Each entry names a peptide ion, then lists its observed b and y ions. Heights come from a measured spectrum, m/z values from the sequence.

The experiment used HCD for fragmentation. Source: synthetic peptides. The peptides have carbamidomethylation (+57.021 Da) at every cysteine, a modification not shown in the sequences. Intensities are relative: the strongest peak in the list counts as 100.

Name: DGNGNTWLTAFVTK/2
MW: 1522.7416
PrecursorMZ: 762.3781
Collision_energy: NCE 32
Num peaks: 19
147.113 24 y1
173.056 19 b2
248.160 81 y2
287.099 17 b3
344.120 23 b4
347.229 46 y3
458.163 6 b5
494.297 52 y4
559.211 9 b6
565.334 44 y5
619.332 5 y11^2
666.382 96 y6
676.354 1 y12^2
779.466 100 y7
858.374 1 b8
965.545 69 y8
1066.593 38 y9
1180.636 13 y10
1237.658 15 y11

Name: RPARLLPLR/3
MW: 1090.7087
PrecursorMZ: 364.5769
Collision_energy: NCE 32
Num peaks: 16
175.119 73 y1
193.132 9 y3^2
241.153 26 b4^2
288.203 7 y2
297.695 10 b5^2
325.198 10 b3
354.237 48 b6^2
384.266 2 y6^2
385.256 73 y3
402.764 11 b7^2
419.785 6 y7^2
459.306 13 b8^2
468.311 100 y8^2
498.340 17 y4
611.424 19 y5
804.520 2 b7

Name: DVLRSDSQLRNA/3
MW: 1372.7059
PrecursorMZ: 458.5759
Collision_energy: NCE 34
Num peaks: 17
204.098 2 y2
215.103 17 b2
360.199 10 y3
473.283 23 y4
484.288 1 b4
523.771 8 y9^2
571.320 12 b5
580.313 100 y10^2
585.815 2 b10^2
601.342 6 y5
629.847 2 y11^2
642.836 2 b11^2
686.347 9 b6
688.374 8 y6
773.379 3 b7
890.433 4 y8
901.437 2 b8

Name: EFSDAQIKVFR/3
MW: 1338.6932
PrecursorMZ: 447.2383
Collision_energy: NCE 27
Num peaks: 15
175.119 3 y1
275.179 2 y4^2
277.118 1 b2
322.187 5 y2
331.721 2 y5^2
395.750 5 y6^2
421.256 11 y3
431.269 41 y7^2
488.782 35 y8^2
532.298 100 y9^2
549.351 17 y4
605.833 5 y10^2
662.435 13 y5
790.493 3 y6
861.531 2 y7

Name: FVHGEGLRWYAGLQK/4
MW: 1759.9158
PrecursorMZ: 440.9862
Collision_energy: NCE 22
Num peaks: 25
147.113 8 y1
223.142 8 y4^2
247.144 1 b2
258.661 7 y5^2
275.171 10 y2
285.637 6 b5^2
384.203 6 b3
388.255 12 y3
415.877 2 b10^3
439.556 9 b11^3
445.277 100 y4
448.741 1 b8^2
458.563 1 b12^3
505.600 20 y13^3
511.283 5 y8^2
516.314 24 y5
538.623 67 y14^3
541.780 17 b9^2
567.825 5 y9^2
596.335 17 y10^2
623.312 88 b10^2
658.830 16 b11^2
687.341 36 b12^2
689.367 11 y12^2
743.883 5 b13^2

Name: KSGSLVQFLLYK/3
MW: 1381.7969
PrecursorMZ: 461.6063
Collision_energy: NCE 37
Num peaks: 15
137.081 2 b3^2
147.113 43 y1
216.134 6 b2
273.156 4 b3
310.176 88 y2
360.188 15 b4
423.260 42 y3
473.272 100 b5
536.344 28 y4
572.340 30 b6
683.413 26 y5
700.399 8 b7
811.471 10 y6
847.467 2 b8
910.540 1 y7

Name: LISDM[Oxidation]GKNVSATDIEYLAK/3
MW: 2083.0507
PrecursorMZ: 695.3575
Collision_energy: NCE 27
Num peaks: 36
147.113 5 y1
218.150 8 y2
227.175 34 b2
314.207 3 b3
331.234 6 y3
429.234 2 b4
438.218 3 b8^2
476.753 4 y8^2
487.752 4 b9^2
494.297 10 y4
531.268 5 b10^2
566.787 3 b11^2
576.270 2 b5
617.311 2 b12^2
623.340 13 y5
674.824 5 b13^2
726.391 1 y13^2
736.424 16 y6
754.901 4 y14^2
761.386 4 b7
795.888 2 b15^2
828.419 9 y15^2
851.451 23 y7
875.429 9 b8
877.419 3 b16^2
885.933 7 y16^2
929.449 100 y17^2
952.499 28 y8
974.498 6 b9
985.991 10 y18^2
1023.536 19 y9
1061.530 2 b10
1110.568 29 y10
1132.567 3 b11
1209.636 4 y11
1323.679 6 y12

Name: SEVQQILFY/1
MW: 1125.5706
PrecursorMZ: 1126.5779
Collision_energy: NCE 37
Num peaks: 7
182.081 2 y1
217.082 100 b2
316.150 46 b3
329.150 5 y2
444.209 31 b4
572.267 24 b5
685.352 7 b6

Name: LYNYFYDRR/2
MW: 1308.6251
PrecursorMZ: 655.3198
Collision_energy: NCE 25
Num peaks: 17
175.119 18 y1
277.155 13 b2
331.220 100 y2
391.198 18 b3
446.247 1 y3
460.225 6 y6^2
517.246 13 y7^2
554.261 9 b4
598.778 11 y8^2
609.310 3 y4
701.329 9 b5
756.379 4 y5
864.393 1 b6
919.442 2 y6
979.420 26 b7
1033.485 3 y7
1135.521 8 b8

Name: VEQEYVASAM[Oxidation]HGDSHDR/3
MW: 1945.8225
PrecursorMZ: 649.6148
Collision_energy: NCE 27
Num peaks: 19
175.119 9 y1
229.118 48 b2
357.177 20 b3
412.176 4 y7^2
486.219 14 b4
514.237 10 y4
521.212 11 y9^2
564.728 45 y10^2
600.247 92 y11^2
631.280 5 b11^2
649.781 100 y12^2
686.285 13 y6
731.312 99 y13^2
795.834 79 y14^2
823.344 14 y7
859.863 83 y15^2
924.384 29 y16^2
1128.449 6 y10
1199.486 7 y11